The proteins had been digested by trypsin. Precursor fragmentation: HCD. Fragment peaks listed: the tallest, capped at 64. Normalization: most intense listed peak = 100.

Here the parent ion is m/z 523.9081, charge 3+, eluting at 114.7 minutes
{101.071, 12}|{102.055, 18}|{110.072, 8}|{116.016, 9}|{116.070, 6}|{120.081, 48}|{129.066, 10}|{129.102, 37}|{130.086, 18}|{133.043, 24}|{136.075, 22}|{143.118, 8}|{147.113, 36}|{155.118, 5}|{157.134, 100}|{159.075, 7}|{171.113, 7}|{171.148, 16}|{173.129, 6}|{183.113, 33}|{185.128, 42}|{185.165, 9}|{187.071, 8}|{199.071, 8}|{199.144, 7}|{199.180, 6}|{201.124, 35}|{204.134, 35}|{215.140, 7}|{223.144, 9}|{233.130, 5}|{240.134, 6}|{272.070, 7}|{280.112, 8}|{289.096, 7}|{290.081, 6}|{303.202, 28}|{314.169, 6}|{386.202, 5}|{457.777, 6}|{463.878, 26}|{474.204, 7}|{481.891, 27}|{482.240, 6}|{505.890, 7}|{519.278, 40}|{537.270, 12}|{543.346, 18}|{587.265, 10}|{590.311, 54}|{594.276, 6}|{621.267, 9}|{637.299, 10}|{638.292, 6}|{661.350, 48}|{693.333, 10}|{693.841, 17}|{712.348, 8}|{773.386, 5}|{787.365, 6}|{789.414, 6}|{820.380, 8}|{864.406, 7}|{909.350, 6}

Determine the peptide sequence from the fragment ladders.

Neutral precursor mass: 1568.702 Da, from m/z 523.9081 at charge 3+.

Take water plus a proton (19.018) as the start and read the y series from the C-terminus:
y1 147.113: +128.095 = K
y2 204.134: +57.021 = G
y3 303.202: +99.068 = V
y5 519.278: +216.076 = maybe D + T, or E + S; order not shown
y6 590.311: +71.033 = A
y7 661.350: +71.039 = A
y8 789.414: +128.064 = Q
How far from the last y ion to MH+? 780.30 = a gap (residues unknown)

b ladder, starting at 1.007 for a proton, read from the N-terminus:
b2 185.128: +184.121 = maybe A + L/I; order not shown
b3 314.169: +129.041 = E
b4 474.204: +160.035 = C(+57.02)
b5 621.267: +147.063 = F
b7 909.350: +288.083 = maybe C(+57.02) + Q; order not shown

Between the cleavages of b 621.267 and y 789.414, by the precursor mass: 160.04 = C(+57.02)

That gives <gap 184.121>EC[+57.0215]FC[+57.0215]QAA<gap 216.076>VGK; these steps do not settle the rest.

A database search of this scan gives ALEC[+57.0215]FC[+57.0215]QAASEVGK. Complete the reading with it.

The gap of 184.121 is AL, calculated 184.121.
The gap of 216.076 is SE, calculated 216.075.
Its calculated mass is 1568.696 Da, and the precursor gives 1568.702.

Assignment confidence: secure, 99%
Peak identities:
| m/z | ion |
|---|---|
| 101.071 | imm(Q) |
| 102.055 | imm(E) |
| 120.081 | imm(F) |
| 129.102 | y1-H2O |
| 130.086 | y1-NH3 |
| 133.043 | imm(C(cam)) |
| 147.113 | y1 |
| 157.134 | a2 |
| 159.075 | int AS |
| 185.128 | b2 |
| 204.134 | y2 |
| 272.070 | int EC[+57.0215]-H2O |
| 289.096 | int C[+57.0215]Q |
| 290.081 | int EC[+57.0215] |
| 303.202 | y3 |
| 314.169 | b3 |
| 386.202 | y8-H2O²⁺ |
| 474.204 | b4 |
| 519.278 | y5 |
| 590.311 | y6 |
| 621.267 | b5 |
| 661.350 | y7 |
| 789.414 | y8 |
| 909.350 | b7 |